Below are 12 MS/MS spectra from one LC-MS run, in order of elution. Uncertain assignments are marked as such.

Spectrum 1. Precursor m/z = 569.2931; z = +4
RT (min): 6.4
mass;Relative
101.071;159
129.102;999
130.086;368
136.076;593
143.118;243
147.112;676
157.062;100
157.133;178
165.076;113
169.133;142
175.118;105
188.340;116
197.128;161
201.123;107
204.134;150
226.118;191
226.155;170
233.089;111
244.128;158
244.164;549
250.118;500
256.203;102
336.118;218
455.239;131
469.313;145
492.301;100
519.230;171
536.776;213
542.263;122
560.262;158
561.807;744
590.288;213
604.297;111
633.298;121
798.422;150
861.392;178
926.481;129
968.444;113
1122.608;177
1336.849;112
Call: NYKPSSQASSTPVQEEAPKPK as its M+1 isotope (90%)
PTMs: none
From protein: Dihydrolipoyllysine-residue acetyltransferase component of pyruvate dehydrogenase complex, mitochondrial (pdhC, P36413)
Residues the ladder does not order: N1-S5, S6-T11, P12-V13, E15-A17, P18-K19
Peak identities:
m/z 101.071: imm. Q
m/z 129.102: y1-H2O
m/z 130.086: y1-NH3
m/z 136.076: imm. Y
m/z 147.112: y1
m/z 169.133: internal PV-CO
m/z 197.128: internal PV
m/z 226.155: y2-H2O
m/z 244.164: y2
m/z 250.118: a2
m/z 455.239: y8-NH3^2
m/z 469.313: y4
m/z 561.807: y10^2
m/z 590.288: b5
m/z 798.422: y7
m/z 926.481: y8
m/z 1122.608: y10

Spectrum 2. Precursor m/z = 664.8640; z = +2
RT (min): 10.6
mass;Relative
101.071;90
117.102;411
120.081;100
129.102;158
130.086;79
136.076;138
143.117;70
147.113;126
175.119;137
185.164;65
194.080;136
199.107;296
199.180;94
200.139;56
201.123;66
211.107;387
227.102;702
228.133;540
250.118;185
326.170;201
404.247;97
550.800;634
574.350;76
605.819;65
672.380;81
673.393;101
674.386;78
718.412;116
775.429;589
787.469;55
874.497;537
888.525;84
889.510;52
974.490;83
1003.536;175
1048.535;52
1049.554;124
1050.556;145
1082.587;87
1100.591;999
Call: VQPEVGGSGIGSLK as its M+1 isotope (99%)
PTMs: none
From protein: Peptidase M41, FtsH domain-containing protein (rcaA, Q75JS8)
Residues the ladder does not order: V1-Q2, G7-S8, G9-I10, G11-L13
Peak identities:
m/z 101.071: imm. Q
m/z 129.102: y1-H2O
m/z 130.086: y1-NH3
m/z 147.113: y1
m/z 199.107: internal PE-CO
m/z 200.139: a2
m/z 201.123: internal SL
m/z 211.107: b2-NH3
m/z 227.102: internal PE
m/z 228.133: b2
m/z 326.170: internal PEV
m/z 404.247: y4
m/z 550.800: y12^2
m/z 574.350: y6
m/z 605.819: y13-H2O^2
m/z 718.412: y8
m/z 775.429: y9
m/z 874.497: y10
m/z 1003.536: y11
m/z 1082.587: y12-H2O
m/z 1100.591: y12

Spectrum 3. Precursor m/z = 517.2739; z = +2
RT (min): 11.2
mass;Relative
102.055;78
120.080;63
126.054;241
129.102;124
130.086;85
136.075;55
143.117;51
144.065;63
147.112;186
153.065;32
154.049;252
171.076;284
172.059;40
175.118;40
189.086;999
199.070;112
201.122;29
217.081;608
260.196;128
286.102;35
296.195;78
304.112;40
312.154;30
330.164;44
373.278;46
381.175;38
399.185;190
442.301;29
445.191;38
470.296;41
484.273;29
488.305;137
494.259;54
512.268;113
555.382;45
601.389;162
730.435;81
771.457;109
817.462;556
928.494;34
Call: SESEIS(+27.99)LLK (90%)
PTMs: formylation on S6
From protein: Major vault protein alpha (mvpA, P34118)
Residues the ladder does not order: S1-E2
Peak identities:
m/z 102.055: imm. E
m/z 129.102: y1-H2O
m/z 130.086: y1-NH3
m/z 147.112: y1
m/z 189.086: a2
m/z 199.070: b2-H2O
m/z 217.081: b2
m/z 260.196: y2
m/z 286.102: b3-H2O
m/z 304.112: b3
m/z 312.154: internal SEI-H2O
m/z 330.164: internal SEI
m/z 373.278: y3
m/z 445.191: internal SEIS(+27.99)
m/z 470.296: y4-H2O
m/z 488.305: y4
m/z 601.389: y5
m/z 730.435: y6
m/z 817.462: y7
m/z 928.494: y8-H2O

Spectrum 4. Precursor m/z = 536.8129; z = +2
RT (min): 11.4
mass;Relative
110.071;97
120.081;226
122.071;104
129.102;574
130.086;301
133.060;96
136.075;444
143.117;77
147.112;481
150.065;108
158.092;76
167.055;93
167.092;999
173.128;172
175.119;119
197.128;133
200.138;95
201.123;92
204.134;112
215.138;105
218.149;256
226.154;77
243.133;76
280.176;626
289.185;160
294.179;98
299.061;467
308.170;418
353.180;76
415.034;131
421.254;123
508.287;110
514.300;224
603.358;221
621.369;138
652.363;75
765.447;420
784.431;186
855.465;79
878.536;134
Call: H(+57.02)ILSLYAAK (50%); else (+57.02)-HILSLYAAK (40%)
The doubt is over which residue is modified.
From protein: Glutamate dehydrogenase 2 (glud2, Q54VI3)
Peak identities, assuming the first:
m/z 110.071: imm. H
m/z 129.102: y1-H2O
m/z 130.086: y1-NH3
m/z 136.075: imm. Y
m/z 147.112: y1
m/z 167.092: a1
m/z 200.138: y2-H2O
m/z 201.123: y2-NH3
m/z 218.149: y2
m/z 280.176: a2
m/z 289.185: y3
m/z 308.170: b2
m/z 421.254: b3
m/z 508.287: b4
m/z 603.358: b5-H2O
m/z 621.369: b5
m/z 652.363: y6
m/z 765.447: y7
m/z 784.431: b6
m/z 855.465: b7
m/z 878.536: y8

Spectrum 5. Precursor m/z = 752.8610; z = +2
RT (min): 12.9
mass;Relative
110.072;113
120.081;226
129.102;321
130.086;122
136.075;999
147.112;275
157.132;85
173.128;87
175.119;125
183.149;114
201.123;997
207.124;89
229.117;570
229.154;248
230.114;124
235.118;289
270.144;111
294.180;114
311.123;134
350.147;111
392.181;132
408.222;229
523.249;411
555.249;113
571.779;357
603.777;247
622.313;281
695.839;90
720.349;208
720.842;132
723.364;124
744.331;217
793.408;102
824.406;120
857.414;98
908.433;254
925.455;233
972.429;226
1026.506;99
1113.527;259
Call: DIYSTTTTVN(+0.98)NFK (95%)
PTMs: deamidation on N10
From protein: Bifunctional purine synthesis protein purC/E (purC/E, Q54QE4)
Residues the ladder does not order: D1-I2
Peak identities:
m/z 120.081: imm. F
m/z 129.102: y1-H2O
m/z 130.086: y1-NH3
m/z 136.075: imm. Y
m/z 147.112: y1
m/z 201.123: a2
m/z 229.117: b2
m/z 294.180: y2
m/z 392.181: b3
m/z 408.222: y3
m/z 523.249: y4
m/z 622.313: y5
m/z 723.364: y6
m/z 824.406: y7
m/z 908.433: y8-NH3
m/z 925.455: y8
m/z 1026.506: y9
m/z 1113.527: y10

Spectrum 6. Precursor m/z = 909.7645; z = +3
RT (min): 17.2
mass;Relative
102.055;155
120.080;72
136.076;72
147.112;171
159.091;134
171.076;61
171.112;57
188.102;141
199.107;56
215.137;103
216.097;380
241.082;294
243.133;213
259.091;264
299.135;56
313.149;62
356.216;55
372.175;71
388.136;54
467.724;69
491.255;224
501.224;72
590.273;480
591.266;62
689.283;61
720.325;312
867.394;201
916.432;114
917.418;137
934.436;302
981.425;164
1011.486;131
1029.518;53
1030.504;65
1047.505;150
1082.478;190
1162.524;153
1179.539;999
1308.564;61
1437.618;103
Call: NTTTTTTNVIIEEEPTNFNDGTWK as its M+1 isotope (90%)
PTMs: none
From protein: Zipper-like domain-containing protein (zipA, Q54L07)
Residues the ladder does not order: N1-T2, T3-V9, I11-E12, N19-D20, G21-W23
Peak identities:
m/z 102.055: imm. E
m/z 120.080: imm. F
m/z 147.112: y1
m/z 159.091: imm. W
m/z 171.112: internal PT-CO
m/z 188.102: a2
m/z 199.107: internal PT
m/z 215.137: internal IE-CO
m/z 216.097: b2
m/z 241.082: internal EE-H2O
m/z 243.133: internal IE
m/z 259.091: internal EE
m/z 299.135: b3-H2O
m/z 313.149: internal PTN
m/z 356.216: internal IIE
m/z 372.175: internal IEE
m/z 491.255: y4
m/z 501.224: b5-H2O
m/z 590.273: y10^2
m/z 689.283: internal PTNFND
m/z 720.325: y6
m/z 867.394: y7
m/z 916.432: b9-H2O
m/z 917.418: b9-NH3
m/z 934.436: b9
m/z 981.425: y8
m/z 1029.518: b10-H2O
m/z 1030.504: b10-NH3
m/z 1047.505: b10
m/z 1082.478: y9
m/z 1162.524: y10-NH3
m/z 1179.539: y10
m/z 1308.564: y11
m/z 1437.618: y12

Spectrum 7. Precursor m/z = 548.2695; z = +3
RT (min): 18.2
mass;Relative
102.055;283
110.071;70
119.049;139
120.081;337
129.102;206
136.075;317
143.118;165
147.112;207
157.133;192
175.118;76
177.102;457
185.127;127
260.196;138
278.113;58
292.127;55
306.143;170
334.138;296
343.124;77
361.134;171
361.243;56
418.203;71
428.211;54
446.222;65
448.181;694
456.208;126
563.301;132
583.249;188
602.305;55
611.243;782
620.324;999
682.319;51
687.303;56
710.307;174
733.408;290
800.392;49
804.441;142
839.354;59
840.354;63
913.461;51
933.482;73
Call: (+57.02)-FENYVEALGSDTIK (70%)
Peak identities:
m/z 102.055: imm. E
m/z 120.081: imm. F
m/z 129.102: y1-H2O
m/z 136.075: imm. Y
m/z 147.112: y1
m/z 157.133: internal AL-CO
m/z 177.102: a1
m/z 185.127: internal AL
m/z 260.196: y2
m/z 278.113: internal NY
m/z 306.143: a2
m/z 334.138: b2
m/z 361.134: internal GSDT
m/z 361.243: y3
m/z 448.181: b3
m/z 563.301: y5
m/z 583.249: a4
m/z 611.243: b4
m/z 620.324: y6
m/z 682.319: a5
m/z 710.307: b5
m/z 733.408: y7
m/z 804.441: y8
m/z 839.354: b6
m/z 840.354: b6 isotope
m/z 933.482: y9

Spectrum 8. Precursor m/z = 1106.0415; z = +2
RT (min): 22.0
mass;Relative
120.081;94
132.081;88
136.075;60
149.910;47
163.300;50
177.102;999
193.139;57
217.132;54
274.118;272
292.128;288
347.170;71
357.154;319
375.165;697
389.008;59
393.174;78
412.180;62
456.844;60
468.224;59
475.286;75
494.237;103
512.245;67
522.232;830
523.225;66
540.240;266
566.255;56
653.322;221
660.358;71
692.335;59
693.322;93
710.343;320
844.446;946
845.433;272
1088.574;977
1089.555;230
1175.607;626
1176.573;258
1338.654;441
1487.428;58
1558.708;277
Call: (+57.02)-FSTFLGYYSPFPSNAGSALK (70%)
Peak identities:
m/z 120.081: imm. F
m/z 136.075: imm. Y
m/z 177.102: a1
m/z 274.118: b2-H2O
m/z 292.128: b2
m/z 375.165: b3-H2O
m/z 393.174: b3
m/z 475.286: y5
m/z 512.245: a4
m/z 522.232: b4-H2O
m/z 540.240: b4
m/z 653.322: b5
m/z 660.358: y7
m/z 692.335: b6-H2O
m/z 710.343: b6
m/z 844.446: y9
m/z 1088.574: y11
m/z 1175.607: y12
m/z 1338.654: y13

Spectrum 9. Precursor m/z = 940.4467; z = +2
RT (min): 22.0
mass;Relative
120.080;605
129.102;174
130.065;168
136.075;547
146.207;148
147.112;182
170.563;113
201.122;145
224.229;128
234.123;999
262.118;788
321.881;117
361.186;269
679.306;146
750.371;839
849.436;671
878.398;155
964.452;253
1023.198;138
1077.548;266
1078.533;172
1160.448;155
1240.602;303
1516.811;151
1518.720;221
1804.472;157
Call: NFVDYYLDVPYDLSR as its M+1 isotope (90%)
PTMs: none
From protein: Lon protease homolog, mitochondrial 2 (DDB_0217928, Q550C8)
Residues the ladder does not order: N1-F2, D4-Y5, P10-R15
Peak identities:
m/z 120.080: imm. F
m/z 136.075: imm. Y
m/z 201.122: internal LS
m/z 234.123: a2
m/z 262.118: b2
m/z 361.186: b3
m/z 750.371: y6
m/z 849.436: y7
m/z 964.452: y8
m/z 1077.548: y9
m/z 1240.602: y10
m/z 1518.720: y12

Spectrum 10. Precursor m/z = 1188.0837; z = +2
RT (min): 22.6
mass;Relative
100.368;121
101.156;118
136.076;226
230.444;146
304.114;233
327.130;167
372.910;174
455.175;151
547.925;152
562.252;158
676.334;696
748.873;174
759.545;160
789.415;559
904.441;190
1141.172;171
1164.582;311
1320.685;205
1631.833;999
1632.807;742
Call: TDSIYYPVDGVFIDIPSGPYR as its M+1 isotope (90%)
PTMs: none
From protein: Uncharacterized protein (DDB_G0271480, Q55B15)
Residues the ladder does not order: T1-S3, I4-Y6, P7-D9, G10-V11, F12-I13, P16-R21
Peak identities:
m/z 136.076: imm. Y
m/z 304.114: b3
m/z 327.130: internal YY
m/z 562.252: b5-H2O
m/z 676.334: y6
m/z 789.415: y7
m/z 904.441: y8
m/z 1164.582: y10
m/z 1320.685: y12
m/z 1631.833: y15

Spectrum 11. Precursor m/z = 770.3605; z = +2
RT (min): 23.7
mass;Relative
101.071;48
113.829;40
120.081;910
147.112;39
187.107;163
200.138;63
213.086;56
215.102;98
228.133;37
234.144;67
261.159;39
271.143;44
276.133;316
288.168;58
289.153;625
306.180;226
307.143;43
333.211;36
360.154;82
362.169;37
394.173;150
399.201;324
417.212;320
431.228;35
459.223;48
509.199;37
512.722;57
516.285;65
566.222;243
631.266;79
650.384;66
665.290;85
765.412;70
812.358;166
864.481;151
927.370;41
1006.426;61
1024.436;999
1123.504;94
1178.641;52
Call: (+27.99)-IFQVPDFVGDSC(+57.02)K (80%)
Peak identities:
m/z 101.071: imm. Q
m/z 120.081: imm. F
m/z 147.112: y1
m/z 200.138: internal QV-CO
m/z 213.086: internal PD
m/z 228.133: internal QV
m/z 261.159: a2
m/z 271.143: b2-H2O
m/z 276.133: internal FQ
m/z 289.153: b2
m/z 307.143: y2
m/z 360.154: internal PDF
m/z 362.169: internal DFV
m/z 394.173: y3
m/z 399.201: b3-H2O
m/z 417.212: b3
m/z 459.223: internal VPDF
m/z 509.199: y4
m/z 512.722: y9^2
m/z 516.285: b4
m/z 566.222: y5
m/z 631.266: internal PDFVGD
m/z 665.290: y6
m/z 812.358: y7
m/z 1006.426: y9-H2O
m/z 1024.436: y9
m/z 1123.504: y10

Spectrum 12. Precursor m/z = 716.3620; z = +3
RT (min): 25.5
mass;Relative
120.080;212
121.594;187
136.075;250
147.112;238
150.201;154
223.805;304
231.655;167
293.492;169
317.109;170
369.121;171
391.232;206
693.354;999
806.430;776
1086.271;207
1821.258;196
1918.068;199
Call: SDNIYTYIGDVVISTNPFK as its M+1 isotope (90%)
PTMs: none
From protein: Myosin IE heavy chain (myoE, Q03479)
Residues the ladder does not order: S1-N3, I4-V12, S14-N16, P17-F18
Peak identities:
m/z 120.080: imm. F
m/z 136.075: imm. Y
m/z 147.112: y1
m/z 317.109: b3
m/z 391.232: y3
m/z 693.354: y6
m/z 806.430: y7

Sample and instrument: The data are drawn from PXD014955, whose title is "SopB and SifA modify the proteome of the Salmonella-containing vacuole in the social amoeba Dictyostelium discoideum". Species listed for the study: Dictyostelium discoideum and Salmonella enterica subsp. enterica serovar Typhimurium str. 14028S. The sample: fraction: gel slice 3. Enzyme: trypsin. Fragmentation: HCD; instrument: Q Exactive.